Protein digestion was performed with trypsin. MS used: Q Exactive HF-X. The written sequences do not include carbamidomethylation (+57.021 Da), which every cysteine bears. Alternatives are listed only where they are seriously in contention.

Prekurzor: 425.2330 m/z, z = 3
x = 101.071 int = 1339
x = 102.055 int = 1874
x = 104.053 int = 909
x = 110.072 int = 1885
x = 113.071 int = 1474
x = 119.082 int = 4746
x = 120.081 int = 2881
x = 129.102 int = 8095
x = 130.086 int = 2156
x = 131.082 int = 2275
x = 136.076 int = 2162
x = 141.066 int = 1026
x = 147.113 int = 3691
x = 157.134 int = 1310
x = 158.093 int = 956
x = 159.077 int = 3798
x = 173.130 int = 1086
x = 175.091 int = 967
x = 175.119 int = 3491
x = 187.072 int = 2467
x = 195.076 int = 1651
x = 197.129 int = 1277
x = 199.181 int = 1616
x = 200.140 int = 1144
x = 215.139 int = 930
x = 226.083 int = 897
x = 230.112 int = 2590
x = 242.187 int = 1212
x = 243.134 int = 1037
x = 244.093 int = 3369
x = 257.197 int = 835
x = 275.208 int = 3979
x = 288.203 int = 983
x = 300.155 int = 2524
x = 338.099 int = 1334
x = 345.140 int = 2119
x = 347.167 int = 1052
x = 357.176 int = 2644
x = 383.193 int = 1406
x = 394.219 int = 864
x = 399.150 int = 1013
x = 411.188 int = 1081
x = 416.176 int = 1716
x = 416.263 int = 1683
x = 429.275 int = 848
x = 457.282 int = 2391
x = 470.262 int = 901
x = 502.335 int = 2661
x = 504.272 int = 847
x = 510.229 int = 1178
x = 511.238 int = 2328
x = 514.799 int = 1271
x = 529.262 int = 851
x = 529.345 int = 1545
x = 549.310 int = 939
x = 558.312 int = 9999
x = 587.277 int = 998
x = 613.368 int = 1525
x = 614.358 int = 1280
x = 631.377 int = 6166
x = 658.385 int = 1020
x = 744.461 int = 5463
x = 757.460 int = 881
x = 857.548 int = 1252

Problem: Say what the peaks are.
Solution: 175.12 is y1 +R; 288.20 is y2 +L; 416.26 is y3 +Q; 529.35 is y4 +I; 658.39 is y5 +E; 757.46 is y6 +V; 457.28 is y7++ +R; 514.80 is y8++ +D; 558.31 is y9++ +S; 159.08 is b2 +GT; 158.09 is y1-NH3; 549.31 is y9-H2O++; 141.07 is b2-H2O; 131.08 is a2; 470.26 is VEIQ internal; 101.07 is Q immonium; 102.06 is E immonium

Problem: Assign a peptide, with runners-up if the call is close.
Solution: GTSDRVEIQLR
Certainty: very high, 99%
Next best: none close

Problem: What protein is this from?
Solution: Sushi domain-containing protein 2 (DPMN_050358, A0A9D4CHD1, Dreissena polymorpha), residues 724 to 734 (shared; other genes: 3).